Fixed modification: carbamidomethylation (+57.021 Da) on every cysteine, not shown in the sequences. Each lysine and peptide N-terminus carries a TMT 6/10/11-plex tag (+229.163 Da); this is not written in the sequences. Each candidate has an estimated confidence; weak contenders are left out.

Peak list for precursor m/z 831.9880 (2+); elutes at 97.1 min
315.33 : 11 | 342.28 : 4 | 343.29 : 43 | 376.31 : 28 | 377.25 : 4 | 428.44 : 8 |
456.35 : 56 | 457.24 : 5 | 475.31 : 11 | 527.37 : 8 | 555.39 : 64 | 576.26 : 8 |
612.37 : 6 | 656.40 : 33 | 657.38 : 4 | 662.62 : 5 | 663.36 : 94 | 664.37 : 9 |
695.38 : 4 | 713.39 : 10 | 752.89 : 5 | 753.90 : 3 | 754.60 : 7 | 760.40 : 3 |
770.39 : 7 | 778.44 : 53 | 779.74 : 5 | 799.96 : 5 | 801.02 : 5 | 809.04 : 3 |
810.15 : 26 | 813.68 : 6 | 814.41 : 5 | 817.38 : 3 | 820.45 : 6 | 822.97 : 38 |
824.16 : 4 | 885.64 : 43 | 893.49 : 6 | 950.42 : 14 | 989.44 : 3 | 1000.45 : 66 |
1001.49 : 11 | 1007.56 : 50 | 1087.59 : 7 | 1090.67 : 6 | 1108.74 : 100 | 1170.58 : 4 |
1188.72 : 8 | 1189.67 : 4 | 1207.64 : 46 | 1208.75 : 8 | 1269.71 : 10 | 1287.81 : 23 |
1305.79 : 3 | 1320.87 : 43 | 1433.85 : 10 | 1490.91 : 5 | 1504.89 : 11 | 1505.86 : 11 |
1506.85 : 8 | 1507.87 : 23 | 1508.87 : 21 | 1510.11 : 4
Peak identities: {"y9+": 1108.74, "y4+": 663.36, "b8+": 1000.45, "b3+": 555.39, "b2+": 456.35, "y5+": 778.44, "y8+": 1007.56, "y10+": 1207.64, "y11+": 1320.87, "b1+": 343.29, "b7+": 885.64, "parent-H2O++": 822.97, "b4+": 656.40, "y1+": 376.31, "b11+": 1287.81, "y7+": 950.42, "y2+": 475.31, "a1+": 315.33, "b8+ isotope": 1001.49, "b5+": 713.39, "b11-H2O+": 1269.71, "y4+ isotope": 664.37, "a2+": 428.44, "y10+ isotope": 1208.75, "y3+": 576.26, "b10+": 1188.72, "a3+": 527.37, "b6+": 770.39, "b9+": 1087.59, "y9-H2O+": 1090.67, "y6+": 893.49, "b2+ isotope": 457.24, "b5-H2O+": 695.38, "b10-H2O+": 1170.58, "b4+ isotope": 657.38, "y1+ isotope": 377.25, "y5-H2O+": 760.40, "y8-H2O+": 989.44}
Match: LLVTGGDDSTVK - confident, 99%
PTMs: only the fixed ones
Molecular formula: C67[13C]8H129N15[15N]2O24
Calculated mass: 1661.9605 Da
Error: +0.5 ppm
Share of listed intensity explained: 83%
Cleavages seen: 11 of 11
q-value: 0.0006
Protein's organism: Paratrimastix pyriformis
Measured neutral mass: 1661.961 Da
Residues the ladder does not order: none

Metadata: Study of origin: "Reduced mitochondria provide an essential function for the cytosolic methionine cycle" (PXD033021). The sample derives from Paratrimastix pyriformis. Conditions of this sample: material: cells; tmt channels: differential centrifugation subcellular fractions (LOPIT). Cleavage enzyme: trypsin. Measured on Orbitrap Fusion (CID). Fragment m/z values are accurate only to about 0.5.